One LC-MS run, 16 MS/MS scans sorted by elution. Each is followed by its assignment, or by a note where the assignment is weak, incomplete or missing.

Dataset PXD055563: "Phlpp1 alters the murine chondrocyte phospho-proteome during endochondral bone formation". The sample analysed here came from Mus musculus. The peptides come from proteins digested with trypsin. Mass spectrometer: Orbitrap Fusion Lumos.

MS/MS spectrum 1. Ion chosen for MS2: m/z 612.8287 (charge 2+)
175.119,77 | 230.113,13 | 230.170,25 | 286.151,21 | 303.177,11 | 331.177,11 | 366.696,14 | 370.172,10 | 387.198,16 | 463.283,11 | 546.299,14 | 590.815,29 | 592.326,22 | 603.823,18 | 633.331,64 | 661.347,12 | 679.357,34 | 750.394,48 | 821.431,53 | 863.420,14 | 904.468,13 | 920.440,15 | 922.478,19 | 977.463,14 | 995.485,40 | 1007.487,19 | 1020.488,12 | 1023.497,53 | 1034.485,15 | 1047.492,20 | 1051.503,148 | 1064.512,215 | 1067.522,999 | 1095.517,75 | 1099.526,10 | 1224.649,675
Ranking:
1. (tmtpro)-GTESAATQR, probability 0.99
Chemical formula: C43[13C]7H86N14[15N]2O19
Error: -0.2 ppm
Bond coverage: 8 of 8
Labelled peaks:
ion	m/z
y1	175.119
y2	303.177
y5	546.299
y6	633.331
y8	863.420
b2	463.283
b3	592.326
b4	679.357
b5	750.394
b6	821.431
b7	922.478
y2-NH3	286.151
y3-NH3	387.198
b4-H2O	661.347
b7-H2O	904.468
parent-H2O^2	603.823
parent	1224.649

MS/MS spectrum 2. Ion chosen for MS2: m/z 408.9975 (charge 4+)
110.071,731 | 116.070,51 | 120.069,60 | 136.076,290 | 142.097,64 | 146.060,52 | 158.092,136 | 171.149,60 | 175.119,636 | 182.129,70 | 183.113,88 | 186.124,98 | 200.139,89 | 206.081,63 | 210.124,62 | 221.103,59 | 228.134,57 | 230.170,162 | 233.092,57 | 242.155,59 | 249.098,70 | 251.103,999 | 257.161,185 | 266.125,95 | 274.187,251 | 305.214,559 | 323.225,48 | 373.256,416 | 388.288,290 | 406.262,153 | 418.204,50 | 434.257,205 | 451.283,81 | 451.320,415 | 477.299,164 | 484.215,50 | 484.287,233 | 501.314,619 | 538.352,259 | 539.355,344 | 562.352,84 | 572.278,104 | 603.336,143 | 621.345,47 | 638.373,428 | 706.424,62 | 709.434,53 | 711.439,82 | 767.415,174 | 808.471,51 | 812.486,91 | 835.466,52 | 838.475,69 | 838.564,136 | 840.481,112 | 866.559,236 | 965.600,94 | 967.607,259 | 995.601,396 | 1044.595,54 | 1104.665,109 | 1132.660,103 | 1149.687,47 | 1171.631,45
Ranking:
1. (tmtpro)-EK(tmtpro)EHQVVR, probability 0.99
Chemical formula: C59[13C]14H123N17[15N]4O20
Error: +0.3 ppm
Bond coverage: 7 of 7
Labelled peaks:
ion	m/z
y1	175.119
y2	274.187
y3	373.256
y4	501.314
y5	638.373
y6	767.415
b1	434.257
b2	866.559
b3	995.601
b4	1132.660
y1-NH3	158.092
y2-NH3	257.161
y4-NH3	484.287
y5-NH3	621.345
a1	406.262
a2	838.564
a3	967.607
a4	1104.665
int QV-CO	200.139
int QV	228.134
int HQ	266.125
int K(tmtpro)E	562.352
imm. H	110.071
whole tag	305.214

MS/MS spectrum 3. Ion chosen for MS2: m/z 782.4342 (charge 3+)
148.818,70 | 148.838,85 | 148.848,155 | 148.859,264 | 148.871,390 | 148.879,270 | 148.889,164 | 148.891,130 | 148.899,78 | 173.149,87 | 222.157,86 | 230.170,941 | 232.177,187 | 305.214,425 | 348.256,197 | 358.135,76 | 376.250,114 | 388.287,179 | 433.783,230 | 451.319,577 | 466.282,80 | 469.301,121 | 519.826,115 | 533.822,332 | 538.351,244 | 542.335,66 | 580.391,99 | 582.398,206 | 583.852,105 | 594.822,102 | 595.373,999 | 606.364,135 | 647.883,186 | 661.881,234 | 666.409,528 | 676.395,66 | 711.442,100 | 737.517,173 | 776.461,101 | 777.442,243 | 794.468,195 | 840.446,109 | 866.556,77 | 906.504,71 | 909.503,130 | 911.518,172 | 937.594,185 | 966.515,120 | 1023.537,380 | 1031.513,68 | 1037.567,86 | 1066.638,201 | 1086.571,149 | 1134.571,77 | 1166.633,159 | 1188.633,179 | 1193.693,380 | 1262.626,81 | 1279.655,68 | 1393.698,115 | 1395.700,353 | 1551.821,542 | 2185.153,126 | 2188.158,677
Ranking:
1. (tmtpro)-K(tmtpro)EAEQQGGDQAGSK(tmtpro), probability 0.99
Chemical formula: C80[13C]21H168N22[15N]6O34
Error: +0.1 ppm
Bond coverage: 12 of 13
Labelled peaks:
ion	m/z
y1	451.319
y2	538.351
y3	595.373
y4	666.409
y5	794.468
y6	909.503
y7	966.515
y8	1023.537
y10	1279.655
b1	737.517
b2	866.556
b2^2	433.783
b3	937.594
b3^2	469.301
b4	1066.638
b4^2	533.822
b6^2	661.881
b9	1551.821
b10^2	840.446
y5-H2O	776.461
y5-NH3	777.442
y9-NH3	1134.571
y10-NH3	1262.626
int QGGD	358.135
whole tag	305.214

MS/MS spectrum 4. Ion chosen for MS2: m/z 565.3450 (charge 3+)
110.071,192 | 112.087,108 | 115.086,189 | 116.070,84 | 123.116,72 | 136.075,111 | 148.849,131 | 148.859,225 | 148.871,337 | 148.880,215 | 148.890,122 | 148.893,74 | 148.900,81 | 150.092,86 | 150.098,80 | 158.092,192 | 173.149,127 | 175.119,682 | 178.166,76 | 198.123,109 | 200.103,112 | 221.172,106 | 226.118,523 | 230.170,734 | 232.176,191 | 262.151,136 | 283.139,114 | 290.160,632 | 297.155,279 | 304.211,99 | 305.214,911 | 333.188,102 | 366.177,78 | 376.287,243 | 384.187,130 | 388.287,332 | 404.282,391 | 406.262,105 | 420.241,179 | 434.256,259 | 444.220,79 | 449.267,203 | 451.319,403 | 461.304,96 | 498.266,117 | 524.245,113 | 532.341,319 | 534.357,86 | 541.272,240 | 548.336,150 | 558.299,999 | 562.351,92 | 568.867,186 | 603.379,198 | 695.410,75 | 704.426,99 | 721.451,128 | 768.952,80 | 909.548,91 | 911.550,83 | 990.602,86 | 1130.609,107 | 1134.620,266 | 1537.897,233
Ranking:
1. (tmtpro)-VQATK(tmtpro)PQASR, probability 0.99
Chemical formula: C61[13C]14H130N18[15N]4O21
Error: -0.0 ppm
Bond coverage: 8 of 9
Labelled peaks:
ion	m/z
y1	175.119
y2	262.151
y3	333.188
y5	558.299
y6	990.602
b1	404.282
b2	532.341
b3	603.379
b4	704.426
b5^2	568.867
y1-NH3	158.092
y4-NH3	444.220
y5-NH3	541.272
a1	376.287
int PQA	297.155
int PQAS	384.187
imm. R-NH3	112.087
whole tag	305.214

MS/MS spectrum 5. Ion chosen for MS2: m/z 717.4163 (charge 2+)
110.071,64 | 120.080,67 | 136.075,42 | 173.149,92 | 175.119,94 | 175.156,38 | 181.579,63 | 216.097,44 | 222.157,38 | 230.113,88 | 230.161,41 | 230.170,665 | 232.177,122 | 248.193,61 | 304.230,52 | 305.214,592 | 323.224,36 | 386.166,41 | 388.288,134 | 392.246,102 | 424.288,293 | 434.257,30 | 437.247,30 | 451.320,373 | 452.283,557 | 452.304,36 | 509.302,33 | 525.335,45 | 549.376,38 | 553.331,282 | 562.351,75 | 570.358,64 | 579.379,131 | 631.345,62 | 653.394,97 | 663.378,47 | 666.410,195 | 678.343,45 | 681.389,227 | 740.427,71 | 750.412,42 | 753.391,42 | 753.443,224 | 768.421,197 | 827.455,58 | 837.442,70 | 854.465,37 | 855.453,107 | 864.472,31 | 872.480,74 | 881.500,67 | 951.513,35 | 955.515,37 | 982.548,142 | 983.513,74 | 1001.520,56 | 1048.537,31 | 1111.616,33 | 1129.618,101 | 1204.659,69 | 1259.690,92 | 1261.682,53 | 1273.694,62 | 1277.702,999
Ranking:
1. (tmtpro)-FTQSSQK(tmtpro), probability 0.99
Chemical formula: C51[13C]14H106N12[15N]4O19
Error: +0.6 ppm
Bond coverage: 6 of 6
Labelled peaks:
ion	m/z
y1	451.320
y2	579.379
y3	666.410
y4	753.443
y5	881.500
y6	982.548
b1	452.283
b2	553.331
b3	681.389
b4	768.421
b5	855.453
b6	983.513
y2-NH3	562.351
y5-NH3	864.472
b3-H2O	663.378
b4-H2O	750.412
b5-H2O	837.442
a1	424.288
a2	525.335
a3	653.394
a4	740.427
a5	827.455
a6	955.515
int QS	216.097
int TQ	230.113
imm. F	120.080
whole tag	305.214

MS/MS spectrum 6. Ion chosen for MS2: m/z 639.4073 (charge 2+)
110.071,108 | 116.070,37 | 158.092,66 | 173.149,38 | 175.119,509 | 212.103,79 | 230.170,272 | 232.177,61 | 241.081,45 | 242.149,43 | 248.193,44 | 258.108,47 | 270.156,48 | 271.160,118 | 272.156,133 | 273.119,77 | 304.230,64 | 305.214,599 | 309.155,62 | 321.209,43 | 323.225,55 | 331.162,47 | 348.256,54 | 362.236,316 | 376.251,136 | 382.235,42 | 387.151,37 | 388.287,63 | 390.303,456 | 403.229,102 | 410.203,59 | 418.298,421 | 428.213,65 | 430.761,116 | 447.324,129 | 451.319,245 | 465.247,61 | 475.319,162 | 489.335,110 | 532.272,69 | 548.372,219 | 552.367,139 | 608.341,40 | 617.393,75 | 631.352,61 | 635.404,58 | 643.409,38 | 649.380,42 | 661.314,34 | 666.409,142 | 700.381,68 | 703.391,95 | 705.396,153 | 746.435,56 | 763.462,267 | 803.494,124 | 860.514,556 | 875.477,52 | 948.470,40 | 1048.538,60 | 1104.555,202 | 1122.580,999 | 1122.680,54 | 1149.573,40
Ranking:
1. (tmtpro)-GLPASPK(tmtpro), probability 0.60
2. (tmtpro)-GPLASPK(tmtpro), probability 0.15
These differ by one swap of neighbours.
Labelled peaks for the leading candidate:
ion	m/z
y1	451.319
y2	548.372
y3	635.404
y5	803.494
b1	362.236
b2	475.319
b4	643.409
y3-H2O	617.393
a2	447.324
whole tag	305.214

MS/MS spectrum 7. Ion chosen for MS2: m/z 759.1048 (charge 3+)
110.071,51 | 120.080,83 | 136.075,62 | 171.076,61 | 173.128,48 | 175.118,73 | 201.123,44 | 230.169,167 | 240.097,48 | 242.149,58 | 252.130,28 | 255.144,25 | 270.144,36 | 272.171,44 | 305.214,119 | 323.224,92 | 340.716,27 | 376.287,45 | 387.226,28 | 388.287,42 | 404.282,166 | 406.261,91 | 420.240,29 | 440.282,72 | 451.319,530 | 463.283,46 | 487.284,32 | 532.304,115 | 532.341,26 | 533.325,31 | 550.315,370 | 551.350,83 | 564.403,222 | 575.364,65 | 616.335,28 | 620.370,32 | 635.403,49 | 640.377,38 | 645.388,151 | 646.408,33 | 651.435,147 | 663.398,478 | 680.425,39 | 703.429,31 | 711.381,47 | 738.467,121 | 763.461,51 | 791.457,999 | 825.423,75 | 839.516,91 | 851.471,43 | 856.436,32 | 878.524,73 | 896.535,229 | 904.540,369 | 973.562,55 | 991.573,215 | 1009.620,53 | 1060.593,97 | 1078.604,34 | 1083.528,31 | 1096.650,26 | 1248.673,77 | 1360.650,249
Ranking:
1. (tmtpro)-TGSLQLSSTSIGTSSLK(tmtpro), probability 0.99
Chemical formula: C85[13C]14H173N21[15N]4O34
Error: -0.1 ppm
Bond coverage: 16 of 16
Labelled peaks:
ion	m/z
y1	451.319
y2	564.403
y3	651.435
y4	738.467
y5	839.516
y6	896.535
y7	1009.620
y8	1096.650
b1	406.261
b2	463.283
b3	550.315
b4	663.398
b5	791.457
b6	904.540
b7	991.573
b8	1078.604
y6-H2O	878.524
b3-H2O	532.304
b4-H2O	645.388
b7-H2O	973.562
b8-H2O	1060.593
b10-H2O	1248.673
a4	635.403
a5	763.461
int SL-CO	173.128
int SL	201.123
int LQ	242.149
whole tag	305.214

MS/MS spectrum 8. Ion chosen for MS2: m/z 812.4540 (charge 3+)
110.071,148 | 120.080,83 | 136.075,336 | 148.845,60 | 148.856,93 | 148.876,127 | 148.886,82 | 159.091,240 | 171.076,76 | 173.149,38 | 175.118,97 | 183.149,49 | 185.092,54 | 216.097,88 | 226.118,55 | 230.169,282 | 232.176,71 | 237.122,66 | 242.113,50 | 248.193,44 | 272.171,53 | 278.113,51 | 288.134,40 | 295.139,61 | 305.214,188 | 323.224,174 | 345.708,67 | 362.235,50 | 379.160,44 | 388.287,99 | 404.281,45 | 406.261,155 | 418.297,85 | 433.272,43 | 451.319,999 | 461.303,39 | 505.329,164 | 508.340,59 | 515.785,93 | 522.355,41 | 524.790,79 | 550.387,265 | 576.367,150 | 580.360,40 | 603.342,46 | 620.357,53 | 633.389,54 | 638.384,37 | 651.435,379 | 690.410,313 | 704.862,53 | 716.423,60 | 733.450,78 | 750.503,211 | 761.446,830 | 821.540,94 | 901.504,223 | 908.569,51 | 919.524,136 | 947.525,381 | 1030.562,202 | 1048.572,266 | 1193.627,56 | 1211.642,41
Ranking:
1. (tmtpro)-TVAGGAWTYNTTSAVTVK(tmtpro), probability 0.99
Chemical formula: C97[13C]14H177N23[15N]4O33
Error: +2.0 ppm
Bond coverage: 15 of 17
Labelled peaks:
ion	m/z
y1	451.319
y2	550.387
y3	651.435
y4	750.503
y5	821.540
y6	908.569
b1	406.261
b2	505.329
b3	576.367
b4	633.389
b5	690.410
b6	761.446
b7	947.525
b8	1048.572
b9	1211.642
b8-H2O	1030.562
b9-H2O	1193.627
a6	733.450
a7	919.524
int NT	216.097
int YN	278.113
int WT	288.134
int TYN	379.160
imm. Y	136.075
imm. W	159.091
whole tag	305.214

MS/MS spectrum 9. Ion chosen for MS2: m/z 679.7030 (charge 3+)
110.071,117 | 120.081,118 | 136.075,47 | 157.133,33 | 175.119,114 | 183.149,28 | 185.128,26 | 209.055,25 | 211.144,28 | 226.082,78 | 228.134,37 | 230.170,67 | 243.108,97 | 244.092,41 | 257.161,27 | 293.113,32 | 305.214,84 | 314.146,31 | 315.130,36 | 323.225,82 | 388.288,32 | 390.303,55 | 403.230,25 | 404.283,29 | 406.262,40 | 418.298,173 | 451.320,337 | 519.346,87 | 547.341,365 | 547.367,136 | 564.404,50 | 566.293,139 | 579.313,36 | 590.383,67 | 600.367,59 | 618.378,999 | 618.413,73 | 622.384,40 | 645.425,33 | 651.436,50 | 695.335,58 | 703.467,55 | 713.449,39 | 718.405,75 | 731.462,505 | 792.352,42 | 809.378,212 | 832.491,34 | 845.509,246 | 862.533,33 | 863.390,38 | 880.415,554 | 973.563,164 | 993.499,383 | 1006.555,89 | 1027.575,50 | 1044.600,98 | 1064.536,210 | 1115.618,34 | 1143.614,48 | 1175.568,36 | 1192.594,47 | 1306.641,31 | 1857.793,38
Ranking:
1. (tmtpro)-IEAINQAIANEYEVR, probability 0.99
Chemical formula: C83[13C]7H146N22[15N]2O29
Error: +0.4 ppm
Bond coverage: 13 of 14
Labelled peaks:
ion	m/z
y1	175.119
y3	403.230
y4	566.293
y5	695.335
y6	809.378
y7	880.415
y8	993.499
y9	1064.536
y10	1192.594
y11	1306.641
b1	418.298
b2	547.341
b3	618.378
b4	731.462
b5	845.509
b6	973.563
b7	1044.600
y2-NH3	257.161
y6-NH3	792.352
y7-NH3	863.390
y10-NH3	1175.568
b3-H2O	600.367
b4-H2O	713.449
b7-NH3	1027.575
a1	390.303
a2	519.346
a3	590.383
a4	703.467
int AI-CO	157.133
int AI	185.128
int NE-H2O	226.082
int IN	228.134
int NQ	243.108
int NE	244.092
int EY	293.113
int NQA	314.146
int ANE	315.130
imm. Y	136.075
whole tag	305.214

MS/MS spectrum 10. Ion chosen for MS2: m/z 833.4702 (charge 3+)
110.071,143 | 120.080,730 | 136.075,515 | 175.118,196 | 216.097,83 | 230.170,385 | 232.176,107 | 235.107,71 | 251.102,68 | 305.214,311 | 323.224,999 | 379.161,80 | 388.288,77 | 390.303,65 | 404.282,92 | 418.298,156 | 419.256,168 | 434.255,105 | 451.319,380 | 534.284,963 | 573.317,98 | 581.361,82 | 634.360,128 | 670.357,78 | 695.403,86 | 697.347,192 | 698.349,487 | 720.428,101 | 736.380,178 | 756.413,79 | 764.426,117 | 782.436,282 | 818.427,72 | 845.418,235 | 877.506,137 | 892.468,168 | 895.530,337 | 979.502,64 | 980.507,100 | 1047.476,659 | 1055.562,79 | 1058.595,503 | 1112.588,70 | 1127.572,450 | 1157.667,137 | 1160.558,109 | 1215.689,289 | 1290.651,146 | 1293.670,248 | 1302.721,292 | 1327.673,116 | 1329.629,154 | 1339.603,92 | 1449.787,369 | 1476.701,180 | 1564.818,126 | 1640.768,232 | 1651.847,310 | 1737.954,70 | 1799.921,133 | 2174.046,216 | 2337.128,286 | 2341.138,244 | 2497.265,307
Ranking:
1. (tmtpro)-ESQAK(tmtpro)DVIEEYFK(tmtpro), probability 0.90
Chemical formula: C95[13C]21H183N19[15N]6O34
Error: +0.1 ppm
Bond coverage: 4 of 12
Labelled peaks:
ion	m/z
y1	451.319
b1	434.255
b6^2	634.360
b10	1737.954
y2-NH3	581.361
imm. F	120.080
imm. Y	136.075
whole tag	305.214
Likely also present: (tmtpro)-IYNSIYIGSQDALIAHYPR [z=3] - y1 175.118, b3 695.403, y6 756.413, b4 782.436, y9 1055.562, y12 1327.673

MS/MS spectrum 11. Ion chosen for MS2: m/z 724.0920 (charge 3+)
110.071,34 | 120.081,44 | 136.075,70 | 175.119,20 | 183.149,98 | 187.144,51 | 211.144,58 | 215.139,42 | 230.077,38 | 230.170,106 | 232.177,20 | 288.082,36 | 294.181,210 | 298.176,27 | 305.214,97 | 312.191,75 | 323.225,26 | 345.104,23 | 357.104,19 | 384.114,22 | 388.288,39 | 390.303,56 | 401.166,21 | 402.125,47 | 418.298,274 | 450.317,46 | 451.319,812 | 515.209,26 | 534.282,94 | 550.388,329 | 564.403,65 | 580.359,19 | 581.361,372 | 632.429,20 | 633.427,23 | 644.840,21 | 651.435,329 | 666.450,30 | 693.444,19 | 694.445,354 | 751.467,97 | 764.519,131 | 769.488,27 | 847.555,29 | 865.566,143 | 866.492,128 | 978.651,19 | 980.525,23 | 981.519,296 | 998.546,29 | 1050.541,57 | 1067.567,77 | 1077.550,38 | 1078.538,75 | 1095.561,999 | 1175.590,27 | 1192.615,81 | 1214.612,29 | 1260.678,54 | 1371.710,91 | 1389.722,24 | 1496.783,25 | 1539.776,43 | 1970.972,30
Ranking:
1. (tmtpro)-IYIGDDNPLTLTVK(tmtpro), probability 0.99
Chemical formula: C87[13C]14H166N18[15N]4O29
Error: -0.0 ppm
Bond coverage: 13 of 13
Labelled peaks:
ion	m/z
y1	451.319
y2	550.388
y3	651.435
y4	764.519
y5	865.566
y6	978.651
b1	418.298
b2	581.361
b3	694.445
b4	751.467
b5	866.492
b6	981.519
b7	1095.561
b8	1192.615
y3-H2O	633.427
y5-H2O	847.555
b7-H2O	1077.550
b7-NH3	1078.538
b8-NH3	1175.590
b10-NH3	1389.722
a1	390.303
a3	666.450
a7	1067.567
int PL-CO	183.149
int LT-CO	187.144
int PL	211.144
int LT	215.139
int DN	230.077
int GDD	288.082
int PLT-H2O	294.181
int PLT	312.191
int DDN	345.104
int IGDD	401.166
int GDDN	402.125
imm. Y	136.075
whole tag	305.214

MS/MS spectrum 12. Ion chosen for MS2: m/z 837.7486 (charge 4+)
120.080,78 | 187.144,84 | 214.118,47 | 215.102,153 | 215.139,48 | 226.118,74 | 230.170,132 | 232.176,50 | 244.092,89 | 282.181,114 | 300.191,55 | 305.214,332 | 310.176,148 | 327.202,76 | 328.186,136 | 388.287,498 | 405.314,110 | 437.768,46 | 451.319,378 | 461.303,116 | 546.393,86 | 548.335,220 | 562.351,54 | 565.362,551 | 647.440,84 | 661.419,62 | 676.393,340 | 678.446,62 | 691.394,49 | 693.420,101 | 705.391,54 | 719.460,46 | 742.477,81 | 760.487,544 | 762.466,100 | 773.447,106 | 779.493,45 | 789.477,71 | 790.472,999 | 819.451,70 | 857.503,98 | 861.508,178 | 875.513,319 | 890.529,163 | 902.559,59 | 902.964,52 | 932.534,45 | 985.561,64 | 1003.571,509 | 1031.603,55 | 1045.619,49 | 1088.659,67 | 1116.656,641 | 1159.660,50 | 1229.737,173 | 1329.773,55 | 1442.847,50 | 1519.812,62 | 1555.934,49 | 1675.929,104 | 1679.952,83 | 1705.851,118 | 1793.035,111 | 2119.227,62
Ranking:
1. (ac)-ATLK(tmtpro)DQLIVNLLK(tmtpro)EEQAPQNK(tmtpro), probability 0.99
Chemical formula: C131[13C]21H258N32[15N]6O44
Error: +0.2 ppm
Bond coverage: 15 of 20
Labelled peaks:
ion	m/z
y1	451.319
y2	565.362
y3	693.420
y4	790.472
y5	861.508
y9	1679.952
y10	1793.035
y13	2119.227
b2	215.102
b3	328.186
b4	760.487
b5	875.513
b6	1003.571
b7	1116.656
b8	1229.737
b10	1442.847
b11	1555.934
y2-NH3	548.335
y3-NH3	676.393
y4-NH3	773.447
b3-H2O	310.176
b4-H2O	742.477
b5-H2O	857.503
b6-H2O	985.561
a3	300.191
a7	1088.659
int TL-CO	187.144
int VN	214.118
int TL	215.139
int PQ	226.118
int DQ	244.092
int IVN	327.202
int LK(tmtpro)	546.393
int K(tmtpro)E	562.351
int TLK(tmtpro)	647.440
int LK(tmtpro)D	661.419
int K(tmtpro)EE	691.394
int TLK(tmtpro)D	762.466
int LK(tmtpro)DQ	789.477
int K(tmtpro)EEQ	819.451
whole tag	305.214

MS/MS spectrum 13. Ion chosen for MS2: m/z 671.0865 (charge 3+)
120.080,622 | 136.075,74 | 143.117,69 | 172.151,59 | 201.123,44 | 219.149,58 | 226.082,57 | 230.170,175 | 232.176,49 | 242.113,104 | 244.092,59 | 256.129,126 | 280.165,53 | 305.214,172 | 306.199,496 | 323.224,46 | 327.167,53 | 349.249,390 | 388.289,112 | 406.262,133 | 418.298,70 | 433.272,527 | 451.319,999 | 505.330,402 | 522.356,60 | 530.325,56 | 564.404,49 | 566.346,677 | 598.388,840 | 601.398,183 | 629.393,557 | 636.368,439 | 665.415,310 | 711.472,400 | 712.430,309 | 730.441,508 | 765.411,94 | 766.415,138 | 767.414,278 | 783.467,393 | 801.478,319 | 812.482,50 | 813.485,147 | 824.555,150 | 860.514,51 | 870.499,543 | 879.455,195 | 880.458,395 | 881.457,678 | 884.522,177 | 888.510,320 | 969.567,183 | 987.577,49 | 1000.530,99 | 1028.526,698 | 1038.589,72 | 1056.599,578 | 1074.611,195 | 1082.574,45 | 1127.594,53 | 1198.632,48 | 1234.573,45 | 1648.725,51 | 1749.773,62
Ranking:
1. (tmtpro)-QPVTASVSLLIFK(tmtpro), probability 0.99
Chemical formula: C82[13C]14H161N17[15N]4O24
Error: +0.1 ppm
Bond coverage: 12 of 12
Labelled peaks:
ion	m/z
y1	451.319
y2	598.388
y3	711.472
y4	824.555
b1	433.272
b2	530.325
b3	629.393
b4	730.441
b5	801.478
b6	888.510
b7	987.577
b8	1074.611
b4-H2O	712.430
b5-H2O	783.467
b6-H2O	870.499
b7-H2O	969.567
b8-H2O	1056.599
a3	601.398
a6	860.514
parent-NH3^3	665.415
int VT	201.123
imm. F	120.080
whole tag	305.214

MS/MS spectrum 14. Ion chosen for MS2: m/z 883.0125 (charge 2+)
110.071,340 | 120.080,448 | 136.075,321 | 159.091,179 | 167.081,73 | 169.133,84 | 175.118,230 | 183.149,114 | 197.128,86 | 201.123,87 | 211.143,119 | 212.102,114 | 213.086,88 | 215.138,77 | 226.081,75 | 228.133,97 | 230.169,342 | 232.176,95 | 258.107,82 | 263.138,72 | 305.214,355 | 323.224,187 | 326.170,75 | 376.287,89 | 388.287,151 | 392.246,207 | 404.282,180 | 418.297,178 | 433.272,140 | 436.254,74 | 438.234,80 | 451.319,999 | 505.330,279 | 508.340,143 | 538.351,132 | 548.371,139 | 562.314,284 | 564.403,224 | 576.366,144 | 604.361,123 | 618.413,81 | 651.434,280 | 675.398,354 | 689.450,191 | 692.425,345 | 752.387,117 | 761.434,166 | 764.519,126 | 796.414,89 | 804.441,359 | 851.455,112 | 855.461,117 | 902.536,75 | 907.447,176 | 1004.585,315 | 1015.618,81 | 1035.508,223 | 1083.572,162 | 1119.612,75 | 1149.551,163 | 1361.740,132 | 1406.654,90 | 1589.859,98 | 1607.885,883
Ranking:
1. (tmtpro)-VLEDIQLNLFTR, probability 0.90
Chemical formula: C74[13C]7H134N18[15N]2O23
Error: -0.1 ppm
Bond coverage: 4 of 11
Labelled peaks:
ion	m/z
y1	175.118
y8	1004.585
y9	1119.612
y11	1361.740
b1	404.282
b4	761.434
a1	376.287
a3	618.413
imm. F	120.080
whole tag	305.214

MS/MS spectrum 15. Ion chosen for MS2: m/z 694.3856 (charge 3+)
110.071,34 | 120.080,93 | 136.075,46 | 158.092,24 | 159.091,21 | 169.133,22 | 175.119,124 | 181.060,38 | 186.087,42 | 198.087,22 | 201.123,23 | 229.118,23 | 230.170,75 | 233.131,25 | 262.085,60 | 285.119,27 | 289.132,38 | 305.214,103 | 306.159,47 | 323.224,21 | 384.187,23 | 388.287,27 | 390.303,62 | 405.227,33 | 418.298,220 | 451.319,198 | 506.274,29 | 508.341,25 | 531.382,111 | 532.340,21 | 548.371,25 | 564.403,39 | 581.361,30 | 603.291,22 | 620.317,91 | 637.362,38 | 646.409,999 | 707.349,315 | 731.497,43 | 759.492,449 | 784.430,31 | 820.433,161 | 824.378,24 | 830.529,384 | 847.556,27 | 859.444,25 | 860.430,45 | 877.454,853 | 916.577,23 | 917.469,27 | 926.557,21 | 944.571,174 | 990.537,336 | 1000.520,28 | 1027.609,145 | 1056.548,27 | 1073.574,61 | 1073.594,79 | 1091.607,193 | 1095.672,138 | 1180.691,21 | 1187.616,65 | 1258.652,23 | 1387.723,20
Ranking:
1. (tmtpro)-ILDIANM(ox)LGLSNTVMR, probability 0.99
Chemical formula: C83[13C]7H158N22[15N]2O27S2
Error: +0.2 ppm
Bond coverage: 15 of 15
Labelled peaks:
ion	m/z
y1	175.119
y2	306.159
y3	405.227
y4	506.274
y5	620.317
y6	707.349
y7	820.433
y8	877.454
y9	990.537
b1	418.298
b2	531.382
b3	646.409
b4	759.492
b5	830.529
b6	944.571
b7	1091.607
y1-NH3	158.092
y2-NH3	289.132
y5-NH3	603.291
y8-H2O	859.444
y8-NH3	860.430
y10-CH4SO	1073.574
y11-CH4SO	1187.616
y12-CH4SO	1258.652
b6-H2O	926.557
b7-CH4SO	1027.609
b7-H2O	1073.594
a1	390.303
a4	731.497
a6	916.577
int AN	186.087
int LS	201.123
int LD	229.118
int NM(ox)	262.085
whole tag	305.214

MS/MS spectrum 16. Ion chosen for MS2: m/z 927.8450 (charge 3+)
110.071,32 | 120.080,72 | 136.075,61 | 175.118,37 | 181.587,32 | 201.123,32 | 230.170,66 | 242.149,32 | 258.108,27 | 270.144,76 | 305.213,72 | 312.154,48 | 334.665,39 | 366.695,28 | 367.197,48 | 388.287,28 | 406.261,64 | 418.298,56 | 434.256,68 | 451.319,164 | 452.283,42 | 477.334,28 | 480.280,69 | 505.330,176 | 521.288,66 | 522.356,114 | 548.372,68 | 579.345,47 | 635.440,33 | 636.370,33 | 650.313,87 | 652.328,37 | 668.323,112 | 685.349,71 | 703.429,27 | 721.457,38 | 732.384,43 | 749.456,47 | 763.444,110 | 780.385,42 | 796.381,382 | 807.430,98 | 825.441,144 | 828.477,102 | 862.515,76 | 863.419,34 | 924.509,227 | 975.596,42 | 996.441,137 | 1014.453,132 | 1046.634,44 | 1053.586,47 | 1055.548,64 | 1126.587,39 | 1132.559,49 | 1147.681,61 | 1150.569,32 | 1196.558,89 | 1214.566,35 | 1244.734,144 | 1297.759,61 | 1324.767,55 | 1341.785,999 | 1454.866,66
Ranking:
1. (tmtpro)-ESM(ox)QMSLSLLPPTALVGLITFGR, probability 0.98
Chemical formula: C118[13C]7H210N28[15N]2O36S2
Error: -0.3 ppm
Bond coverage: 15 of 22
Labelled peaks:
ion	m/z
y1	175.118
y7	763.444
y8	862.515
y9	975.596
y10	1046.634
y11	1147.681
y12	1244.734
y13	1341.785
y14	1454.866
b1	434.256
b2	521.288
b3	668.323
b4	796.381
b6	1014.453
b8	1214.566
y13-NH3	1324.767
b3-H2O	650.313
b4-CH4SO	732.384
b5-CH4SO	863.419
b6-H2O	996.441
b8-CH4SO	1150.569
b8-H2O	1196.558
a1	406.261
int SL	201.123
int PTA	270.144
int PPTA	367.197
int PPTAL	480.280
int PPTALV	579.345
imm. F	120.080
whole tag	305.213